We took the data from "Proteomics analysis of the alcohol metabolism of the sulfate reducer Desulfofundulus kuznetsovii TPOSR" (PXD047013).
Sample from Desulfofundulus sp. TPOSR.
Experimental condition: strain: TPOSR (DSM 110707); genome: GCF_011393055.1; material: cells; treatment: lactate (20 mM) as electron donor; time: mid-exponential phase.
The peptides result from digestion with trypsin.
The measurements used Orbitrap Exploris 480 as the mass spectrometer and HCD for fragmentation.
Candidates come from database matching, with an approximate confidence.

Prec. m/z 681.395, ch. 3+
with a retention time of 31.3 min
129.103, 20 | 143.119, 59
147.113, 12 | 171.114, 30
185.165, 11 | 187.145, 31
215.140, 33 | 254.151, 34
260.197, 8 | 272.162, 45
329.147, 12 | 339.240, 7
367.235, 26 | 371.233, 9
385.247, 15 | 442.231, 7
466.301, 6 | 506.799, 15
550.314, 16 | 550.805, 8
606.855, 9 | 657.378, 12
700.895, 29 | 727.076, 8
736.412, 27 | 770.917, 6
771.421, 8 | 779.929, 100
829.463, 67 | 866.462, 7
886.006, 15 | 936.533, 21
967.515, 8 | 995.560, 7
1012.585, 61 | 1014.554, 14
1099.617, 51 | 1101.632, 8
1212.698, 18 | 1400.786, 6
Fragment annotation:
- 147.113: y(1)
- 260.197: y(2)
- 1012.585: y(8)
- 506.799: y(8)^2+
- 1099.617: y(9)
- 550.314: y(9)^2+
- 1212.698: y(10)
- 606.855: y(10)^2+
- 657.378: y(11)^2+
- 1400.786: y(12)
- 700.895: y(12)^2+
- 736.412: y(13)^2+
- 779.929: y(14)^2+
- 829.463: y(15)^2+
- 886.006: y(16)^2+
- 936.533: y(17)^2+
- 171.114: b(2)
- 272.162: b(3)
- 385.247: b(4)
- 129.103: y(1)-18
- 371.233: y(3)-17
- 995.560: y(8)-17
- 770.917: y(14)-18^2+
- 771.421: y(14)-17^2+
- 254.151: b(3)-18
- 367.235: b(4)-18
- 466.301: b(5)-18
- 143.119: a(2)
- 187.145: int(IT-28)
- 215.140: int(IT)
Peptide candidates:
1) GITLVSASTLSPELREQLK | probable
Modified residues: none | Molecular formula: C89H156N24O30 | Calculated mass: 2041.1419 Da | Residues the ladder does not order: G1-I2, P12-Q17